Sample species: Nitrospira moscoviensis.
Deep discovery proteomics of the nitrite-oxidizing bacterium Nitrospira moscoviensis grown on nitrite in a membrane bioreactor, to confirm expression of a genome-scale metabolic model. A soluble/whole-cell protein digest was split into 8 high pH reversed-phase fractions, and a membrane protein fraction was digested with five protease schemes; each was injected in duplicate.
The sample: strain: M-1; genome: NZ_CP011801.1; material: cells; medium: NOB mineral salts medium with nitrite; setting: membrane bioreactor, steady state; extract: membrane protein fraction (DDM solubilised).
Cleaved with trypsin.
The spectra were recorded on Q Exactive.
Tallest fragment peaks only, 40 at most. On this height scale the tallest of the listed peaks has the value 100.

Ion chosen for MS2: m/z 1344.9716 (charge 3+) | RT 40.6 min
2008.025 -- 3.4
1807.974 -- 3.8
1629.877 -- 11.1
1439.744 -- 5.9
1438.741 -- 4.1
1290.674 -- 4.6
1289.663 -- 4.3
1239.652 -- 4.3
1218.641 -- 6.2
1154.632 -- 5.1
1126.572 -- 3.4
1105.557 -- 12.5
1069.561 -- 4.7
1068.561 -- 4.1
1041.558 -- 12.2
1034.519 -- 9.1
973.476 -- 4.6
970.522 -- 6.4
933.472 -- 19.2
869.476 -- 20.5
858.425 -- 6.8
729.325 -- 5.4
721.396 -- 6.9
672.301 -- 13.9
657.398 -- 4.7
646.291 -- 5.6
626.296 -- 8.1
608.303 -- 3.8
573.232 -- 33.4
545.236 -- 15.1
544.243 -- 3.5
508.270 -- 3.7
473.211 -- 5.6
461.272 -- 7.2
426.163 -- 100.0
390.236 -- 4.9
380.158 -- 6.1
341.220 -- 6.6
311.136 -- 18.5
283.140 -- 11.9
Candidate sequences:
- [Gln->pyro-Glu]-QAGADFVGADDLMEKIKGGWMDFDYAIATPDLM[Oxidation]ASVGK	90%
Chemical formula: C179H270N42O58S3; Monoisotopic mass: 4031.8631 Da; Error: +7.4 ppm; Share of listed intensity explained: 76%; Backbone bonds with an ion: 13 of 37; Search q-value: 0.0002
Assignments: 283.14 a4 | 311.14 b4 | 390.24 y4 | 426.16 b5 | 461.27 y5 | 473.21 internal PDLM[Oxidation] | 544.24 internal PDLM[Oxidation]A | 545.24 a6 | 573.23 b6 | 608.30 y6 | 657.40 y7-64 | 672.30 b7 | 721.40 y7 | 729.33 b8 | 869.48 y9-64 | 933.47 y9 | 970.52 y10-64 | 1034.52 y10 | 1041.56 y11-64 | 1105.56 y11 | 1218.64 y12